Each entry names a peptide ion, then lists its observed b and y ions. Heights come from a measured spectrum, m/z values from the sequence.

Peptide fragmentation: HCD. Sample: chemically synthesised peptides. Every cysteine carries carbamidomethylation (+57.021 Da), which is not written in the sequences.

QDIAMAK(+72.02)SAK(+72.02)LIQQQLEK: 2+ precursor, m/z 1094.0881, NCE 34
147.113, 34% = y1 / 244.093, 96% = b2 / 357.177, 64% = b3
389.239, 18% = y3 / 428.214, 41% = b4 / 559.254, 18% = b5
645.357, 46% = y5 / 773.415, 62% = y6 / 886.499, 34% = y7
999.583, 50% = y8 / 1199.699, 38% = y9 / 1270.737, 29% = y10
1357.769, 100% = y11 / 1557.885, 29% = y12 / 1628.922, 48% = y13

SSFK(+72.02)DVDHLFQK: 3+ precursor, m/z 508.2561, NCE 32
138.089, 4% = y2^2+ / 147.113, 89% = y1 / 175.071, 93% = b2
268.166, 1% = y4^2+ / 275.171, 23% = y2 / 322.140, 1% = b3
336.695, 11% = y5^2+ / 394.208, 18% = y6^2+ / 422.240, 44% = y3
443.743, 14% = y7^2+ / 494.722, 2% = b8^2+ / 501.256, 48% = y8^2+
522.256, 2% = b4 / 535.324, 24% = y4 / 551.264, 2% = b9^2+
601.314, 100% = y9^2+ / 637.283, 2% = b5 / 672.383, 30% = y5
674.848, 61% = y10^2+ / 718.364, 18% = y11^2+ / 736.351, 2% = b6
851.378, 2% = b7 / 886.478, 18% = y7 / 988.437, 1% = b8
1001.505, 50% = y8 / 1101.521, 1% = b9 / 1201.621, 8% = y9
1248.589, 1% = b10

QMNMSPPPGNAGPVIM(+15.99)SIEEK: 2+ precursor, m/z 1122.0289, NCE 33
147.113, 46% = y1 / 260.106, 83% = b2 / 276.155, 47% = y2
374.149, 100% = b3 / 405.198, 45% = y3 / 605.314, 66% = y5
752.349, 50% = y6 / 777.895, 69% = y15^2+ / 826.422, 46% = y16^2+
1118.576, 31% = y10

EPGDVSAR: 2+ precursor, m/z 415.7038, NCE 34
175.119, 94% = y1 / 227.103, 29% = b2 / 246.156, 5% = y2
284.124, 8% = b3 / 399.151, 1% = b4 / 432.257, 100% = y4
701.358, 1% = y7

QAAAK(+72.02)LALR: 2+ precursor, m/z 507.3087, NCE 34
175.119, 42% = y1 / 200.103, 11% = b2 / 271.140, 7% = b3
288.203, 14% = y2 / 336.724, 8% = y5^2+ / 342.177, 8% = b4
359.240, 40% = y3 / 372.242, 6% = y6^2+ / 407.761, 2% = y7^2+
472.324, 81% = y4 / 542.293, 1% = b5 / 672.440, 49% = y5
743.477, 56% = y6 / 814.515, 100% = y7 / 885.552, 20% = y8

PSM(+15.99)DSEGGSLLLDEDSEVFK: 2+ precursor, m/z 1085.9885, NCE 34
147.113, 64% = y1 / 185.092, 15% = b2 / 294.181, 90% = y2
393.250, 26% = y3 / 447.154, 54% = b4 / 609.324, 75% = y5
663.229, 25% = b6 / 724.351, 27% = y6 / 853.394, 38% = y7
968.421, 63% = y8 / 1081.505, 100% = y9 / 1090.472, 23% = b11
1194.589, 49% = y10 / 1508.748, 50% = y14

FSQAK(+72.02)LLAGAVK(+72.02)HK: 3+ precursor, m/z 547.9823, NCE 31
284.172, 72% = y2 / 317.663, 24% = b5^2+ / 356.211, 23% = y6^2+
363.166, 9% = b3 / 374.205, 4% = b6^2+ / 391.730, 12% = y7^2+
434.203, 18% = b4 / 466.266, 13% = b8^2+ / 484.288, 46% = y3
504.814, 7% = y9^2+ / 604.872, 21% = y10^2+ / 634.320, 55% = b5
640.390, 37% = y11^2+ / 654.393, 3% = y5 / 704.420, 9% = y12^2+
711.415, 100% = y6 / 747.404, 100% = b6 / 747.936, 8% = y13^2+
782.452, 89% = y7 / 860.488, 2% = b7 / 895.536, 36% = y8
1008.620, 9% = y9 / 1208.736, 6% = y10

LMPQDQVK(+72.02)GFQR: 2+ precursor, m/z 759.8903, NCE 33
175.119, 22% = y1 / 245.132, 5% = b2 / 303.178, 6% = y2
450.246, 4% = y3 / 507.267, 52% = y4 / 589.302, 3% = y9^2+
637.828, 100% = y10^2+ / 707.383, 50% = y5 / 806.452, 27% = y6
934.510, 32% = y7 / 1049.537, 87% = y8 / 1177.596, 28% = y9
1274.649, 67% = y10

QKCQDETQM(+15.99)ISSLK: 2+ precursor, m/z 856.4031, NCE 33
147.113, 100% = y1 / 347.229, 59% = y3 / 434.261, 79% = y4
547.345, 46% = y5 / 822.439, 15% = y7

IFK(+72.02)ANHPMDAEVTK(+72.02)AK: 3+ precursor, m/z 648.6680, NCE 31
147.113, 17% = y1 / 218.150, 20% = y2 / 261.160, 27% = b2
309.695, 6% = y5^2+ / 374.216, 3% = y6^2+ / 392.211, 3% = b6^2+
418.266, 12% = y3 / 461.276, 14% = b3 / 506.258, 1% = b8^2+
519.314, 22% = y4 / 532.313, 1% = b4 / 581.295, 17% = y10^2+
618.382, 20% = y5 / 646.356, 1% = b5 / 649.824, 21% = y11^2+
663.811, 1% = b11^2+ / 706.846, 15% = y12^2+ / 742.364, 19% = y13^2+
747.425, 17% = y6 / 783.415, 11% = b6 / 818.462, 11% = y7
842.422, 100% = y14^2+ / 915.956, 42% = y15^2+ / 933.489, 15% = y8
1064.529, 10% = y9 / 1161.582, 59% = y10 / 1197.572, 1% = b10
1298.641, 4% = y11 / 1412.684, 1% = y12 / 1425.683, 1% = b12
1483.721, 1% = y13

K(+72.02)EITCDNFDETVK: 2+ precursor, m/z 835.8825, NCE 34
147.113, 18% = y1 / 246.181, 10% = y2 / 330.166, 100% = b2
347.229, 16% = y3 / 443.250, 40% = b3 / 476.271, 24% = y4
544.298, 5% = b4 / 591.298, 14% = y5 / 738.367, 9% = y6
852.410, 17% = y7 / 967.437, 17% = y8

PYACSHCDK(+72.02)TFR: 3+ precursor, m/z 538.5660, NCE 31
175.119, 100% = y1 / 261.123, 45% = b2 / 322.187, 36% = y2
332.160, 17% = b3 / 423.235, 17% = y3 / 623.351, 66% = y4
738.378, 81% = y5 / 876.313, 2% = b7 / 1292.503, 1% = b10
1439.572, 2% = b11